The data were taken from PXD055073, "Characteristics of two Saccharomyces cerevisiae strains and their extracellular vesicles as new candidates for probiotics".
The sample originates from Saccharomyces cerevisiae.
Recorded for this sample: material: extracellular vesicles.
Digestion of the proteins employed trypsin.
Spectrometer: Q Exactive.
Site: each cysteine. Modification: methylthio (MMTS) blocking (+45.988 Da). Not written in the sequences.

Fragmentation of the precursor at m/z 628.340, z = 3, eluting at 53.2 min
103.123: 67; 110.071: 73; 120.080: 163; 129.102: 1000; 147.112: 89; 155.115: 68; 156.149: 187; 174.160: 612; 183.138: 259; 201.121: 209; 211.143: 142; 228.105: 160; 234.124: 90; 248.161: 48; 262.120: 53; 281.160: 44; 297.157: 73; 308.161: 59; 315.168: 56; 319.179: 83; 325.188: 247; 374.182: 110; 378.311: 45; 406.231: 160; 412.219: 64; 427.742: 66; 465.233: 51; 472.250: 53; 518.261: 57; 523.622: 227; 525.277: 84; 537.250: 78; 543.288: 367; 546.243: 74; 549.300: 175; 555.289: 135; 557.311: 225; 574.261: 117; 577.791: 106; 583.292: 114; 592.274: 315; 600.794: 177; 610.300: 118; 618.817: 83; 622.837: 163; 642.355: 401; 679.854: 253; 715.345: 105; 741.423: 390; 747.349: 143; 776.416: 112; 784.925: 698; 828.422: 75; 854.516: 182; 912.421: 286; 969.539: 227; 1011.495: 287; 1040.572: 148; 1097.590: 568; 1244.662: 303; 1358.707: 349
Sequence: ISNPLNFGADIVVHSATK
Estimated probability: 99%
Close rivals: none
Molecular formula: C84H135N23O26
Monoisotopic mass: 1881.9949 Da
Explained intensity: 65%
Bond coverage: 15 of 17
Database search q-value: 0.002
Protein match: Cystathionine gamma-lyase (CYS3, P31373)
Protein's organism: Saccharomyces cerevisiae
Measured neutral mass: 1881.998 Da
Order not shown by the fragments: I1-S2, S15-A16
Annotation: immonium H = 110.071, immonium F = 120.080, y1-H2O = 129.102, y1 = 147.112, b2 = 201.121, int PL = 211.143, int NF-CO = 234.124, y2 = 248.161, int NF = 262.120, b3-H2O = 297.157, b3 = 315.168, int NPL = 325.188, y4 = 406.231, b4 = 412.219, y15^3+ = 523.622, y5-H2O = 525.277, y5 = 543.288, y11^2+ = 549.300, y12^2+ = 622.837, y6 = 642.355, y13^2+ = 679.854, y7 = 741.423, y15-NH3^2+ = 776.416, y15^2+ = 784.925, y8 = 854.516, y9 = 969.539, b10-H2O = 1011.495, y10 = 1040.572, y11 = 1097.590, y12 = 1244.662, y13 = 1358.707